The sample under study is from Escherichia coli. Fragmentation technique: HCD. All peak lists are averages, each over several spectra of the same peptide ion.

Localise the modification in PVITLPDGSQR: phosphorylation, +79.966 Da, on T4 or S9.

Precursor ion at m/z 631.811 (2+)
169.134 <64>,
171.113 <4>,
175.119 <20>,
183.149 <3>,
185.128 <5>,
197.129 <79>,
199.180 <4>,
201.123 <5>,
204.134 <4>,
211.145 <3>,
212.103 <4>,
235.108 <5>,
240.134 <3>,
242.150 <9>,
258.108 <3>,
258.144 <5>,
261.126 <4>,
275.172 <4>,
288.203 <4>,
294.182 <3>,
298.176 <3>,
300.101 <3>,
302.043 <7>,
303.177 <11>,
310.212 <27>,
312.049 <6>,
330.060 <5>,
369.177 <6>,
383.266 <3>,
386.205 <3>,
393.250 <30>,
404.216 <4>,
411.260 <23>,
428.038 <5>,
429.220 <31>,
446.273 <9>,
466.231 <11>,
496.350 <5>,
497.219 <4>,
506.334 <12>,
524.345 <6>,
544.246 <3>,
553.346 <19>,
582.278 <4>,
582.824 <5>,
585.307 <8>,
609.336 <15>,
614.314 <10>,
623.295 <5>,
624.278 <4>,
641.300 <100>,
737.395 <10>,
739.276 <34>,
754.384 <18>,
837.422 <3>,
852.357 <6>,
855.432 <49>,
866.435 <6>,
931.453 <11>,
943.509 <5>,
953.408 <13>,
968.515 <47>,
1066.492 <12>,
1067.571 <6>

Modification site S9, peptide PVITLPDGS[Phospho]QR. The evidence from b4 at 411.260, y6 at 739.276 and y7 at 852.357 fits S9 and not T4.

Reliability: 99%
Ions assigned: y6-H3PO4 = 641.300, b2 = 197.129, a2 = 169.134, y8-H3PO4 = 855.432, y9-H3PO4 = 968.515, y6 = 739.276, y4-H3PO4 = 429.220, b4-H2O = 393.250, b3 = 310.212, b4 = 411.260, y1 = 175.119, y7-H3PO4 = 754.384, y8 = 953.408, b5-H2O = 506.334, y9 = 1066.492, y2 = 303.177, y7 = 852.357, b5 = 524.345, prec-NH3++ = 623.295, prec-H3PO4++ = 582.824, a5 = 496.350, internal LP-CO = 183.149, internal LP = 211.145, y5-H3PO4 = 544.246, a4 = 383.266